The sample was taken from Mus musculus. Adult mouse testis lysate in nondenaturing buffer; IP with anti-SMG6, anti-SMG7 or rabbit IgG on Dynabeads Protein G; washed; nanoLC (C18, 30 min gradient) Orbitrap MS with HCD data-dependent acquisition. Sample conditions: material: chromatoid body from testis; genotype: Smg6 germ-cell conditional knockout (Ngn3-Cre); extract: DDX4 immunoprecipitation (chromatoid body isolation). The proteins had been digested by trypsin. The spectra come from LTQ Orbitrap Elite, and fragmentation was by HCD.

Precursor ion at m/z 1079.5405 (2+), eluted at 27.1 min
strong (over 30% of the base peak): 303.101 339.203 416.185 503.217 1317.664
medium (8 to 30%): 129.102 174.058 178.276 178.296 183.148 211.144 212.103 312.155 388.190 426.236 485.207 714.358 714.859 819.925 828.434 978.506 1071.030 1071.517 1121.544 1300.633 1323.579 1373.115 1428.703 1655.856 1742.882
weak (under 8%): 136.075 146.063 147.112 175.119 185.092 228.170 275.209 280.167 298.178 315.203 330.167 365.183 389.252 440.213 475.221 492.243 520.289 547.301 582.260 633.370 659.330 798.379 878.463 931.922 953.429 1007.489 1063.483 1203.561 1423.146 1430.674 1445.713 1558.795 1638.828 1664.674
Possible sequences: {"(ac)-MELSPLQPVNENMLMNKK": "99%"}
Modifications: acetylation on the N-terminus
Chemical formula: C92H156N24O29S3
Matched intensity: 80%
Bond coverage: 15 of 17
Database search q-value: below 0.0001
Organism: Mus musculus
Order not fixed by the main ion series: P8-V9, N12-M13
Fragment ions: y1-H2O at 129.102; a1 at 146.063; y1 at 147.112; b1 at 174.058; int(PL-CO) at 183.148; int(SP) at 185.092; int(PL) at 211.144; y2 at 275.209; int(LSP-H2O) at 280.167; int(LSP) at 298.178; b2 at 303.101; int(ELS-H2O) at 312.155; int(ELS) at 330.167; int(PLQ) at 339.203; a3 at 388.190; y3 at 389.252; b3 at 416.185; int(SPLQ) at 426.236; int(PVNE) at 440.213; a4 at 475.221; b4-H2O at 485.207; b4 at 503.217; y4 at 520.289; b5-H2O at 582.260; y5 at 633.370; y11++ at 659.330; y12-H2O++ at 714.358; y12-NH3++ at 714.859; y14-NH3++ at 819.925; y14++ at 828.434; y7 at 878.463; y8 at 1007.489; p-NH3++ at 1071.030; y9 at 1121.544; y11-NH3 at 1300.633; y11 at 1317.664; y12-NH3 at 1428.703; y12 at 1445.713; y13 at 1558.795; y14-NH3 at 1638.828; y14 at 1655.856; y15 at 1742.882